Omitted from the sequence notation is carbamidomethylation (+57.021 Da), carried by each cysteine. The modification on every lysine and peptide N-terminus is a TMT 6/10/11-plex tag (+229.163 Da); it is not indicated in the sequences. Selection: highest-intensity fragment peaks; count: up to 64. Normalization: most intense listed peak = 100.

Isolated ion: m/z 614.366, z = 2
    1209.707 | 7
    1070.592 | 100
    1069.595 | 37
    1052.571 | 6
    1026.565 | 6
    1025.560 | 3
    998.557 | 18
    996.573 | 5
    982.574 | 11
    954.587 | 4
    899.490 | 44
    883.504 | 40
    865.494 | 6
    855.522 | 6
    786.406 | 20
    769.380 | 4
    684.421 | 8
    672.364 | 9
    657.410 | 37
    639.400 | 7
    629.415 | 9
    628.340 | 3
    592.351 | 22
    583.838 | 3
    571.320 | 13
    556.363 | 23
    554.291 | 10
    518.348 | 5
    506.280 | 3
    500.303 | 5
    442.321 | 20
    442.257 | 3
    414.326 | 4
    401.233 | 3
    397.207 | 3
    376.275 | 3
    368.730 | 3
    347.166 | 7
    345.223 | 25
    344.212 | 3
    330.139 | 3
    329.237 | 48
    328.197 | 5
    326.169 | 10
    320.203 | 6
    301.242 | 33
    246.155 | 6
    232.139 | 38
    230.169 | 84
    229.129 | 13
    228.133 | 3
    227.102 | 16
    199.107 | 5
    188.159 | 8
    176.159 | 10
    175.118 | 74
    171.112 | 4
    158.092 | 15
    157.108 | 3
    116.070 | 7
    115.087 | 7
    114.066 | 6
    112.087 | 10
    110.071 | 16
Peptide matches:
* VINTPEVAR, very strong, 99%
Mods: only the fixed ones | Chemical formula: C51[13C]4H95N14[15N]O16 | Bond coverage: 7 of 8 | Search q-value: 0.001 | From protein: Uncharacterized protein (NEMVEDRAFT_v1g158412, A7RGP8) | Taxon: Nematostella vectensis
Peak identities:
immonium R-NH3	112.087
y1-H2O	157.108
y1-NH3	158.092
VA internal	171.112
y1	175.118
TP internal	199.107
PE internal	227.102
IN internal	228.133
y2-NH3	229.129
tag ion	230.169
y2	246.155
a1	301.242
PEV internal	326.169
y3-NH3	328.197
b1	329.237
y3	345.223
PEVA internal	397.207
a2	414.326
b2	442.321
y5-NH3	554.291
b3	556.363
y5	571.320
a4	629.415
b4-H2O	639.400
b4	657.410
y6	672.364
y7-NH3	769.380
y7	786.406
b6-H2O	865.494
b6	883.504
y8	899.490
b7	982.574

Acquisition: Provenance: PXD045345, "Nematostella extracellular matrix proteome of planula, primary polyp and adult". Material from Nematostella vectensis was analysed. The sample: material: decellularized mesoglea (extracellular matrix). Cleaved with trypsin. Spectra from Q Exactive.